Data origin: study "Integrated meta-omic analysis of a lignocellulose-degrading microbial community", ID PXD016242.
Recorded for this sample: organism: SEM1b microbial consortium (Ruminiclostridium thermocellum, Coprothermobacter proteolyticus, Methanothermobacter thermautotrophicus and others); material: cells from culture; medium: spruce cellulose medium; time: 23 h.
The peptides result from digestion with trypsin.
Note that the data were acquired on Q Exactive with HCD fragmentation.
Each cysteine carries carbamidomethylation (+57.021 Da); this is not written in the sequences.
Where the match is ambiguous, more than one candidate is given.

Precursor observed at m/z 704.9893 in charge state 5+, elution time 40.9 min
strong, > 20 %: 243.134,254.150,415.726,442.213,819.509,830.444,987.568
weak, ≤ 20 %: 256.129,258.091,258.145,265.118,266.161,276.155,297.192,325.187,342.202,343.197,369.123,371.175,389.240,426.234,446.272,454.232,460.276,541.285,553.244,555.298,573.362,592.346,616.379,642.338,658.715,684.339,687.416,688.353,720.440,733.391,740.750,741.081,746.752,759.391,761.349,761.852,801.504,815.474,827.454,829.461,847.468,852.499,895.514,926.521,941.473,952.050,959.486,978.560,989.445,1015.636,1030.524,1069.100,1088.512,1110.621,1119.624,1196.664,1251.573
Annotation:
y2 +Q(deam)K 276.155
y3 +I 389.240
y4 +A 460.276
y5 +L 573.362
y6 +C 733.391
y7 +P 830.444
y7++ 415.726
y8 +E 959.486
y9 +A 1030.524
y12++ +PGV 642.338
b2 +IE 243.134
b3 +V 342.202
b5 +IH 592.346
b6 +K 720.440
b7 +V 819.509
b9 +PV 1015.636
b16++ 895.514
b17++ +L 952.050
b18++ +A 987.568
b18+++ 658.715
b19++ +Y 1069.100
b20++ +T 1119.624
b20+++ 746.752
b22++ +PG 1196.664
y2-H2O 258.145
y8-H2O 941.473
b7-H2O 801.504
b18-H2O++ 978.560
b20-H2O++ 1110.621
int(PGV) 254.150
int(TPG) 256.129
int(PC) 258.091
int(YT) 265.118
int(HK) 266.161
int(PGVA) 325.187
int(PCL) 371.175
int(PCLA) 442.213
int(PGVAE) 454.232
int(PCLAI) 555.298
int(PCLAIQ(deam)) 684.339
Peptide matches:
- IEVIHKVPVSTKEELSLAYTPGVAEPCLAIQ(deam)K (secure, 99%)
Mods: deamidation on Q31
Mass error: +5.7 ppm
Share of listed intensity explained: 78%
Bond coverage: 20 of 31
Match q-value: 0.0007
Protein match: Malic protein NAD-binding protein (Cthe_0344, A3DCA3)
Location: 18-49
Taxon: Acetivibrio thermocellus
Observed mass: 3519.910 Da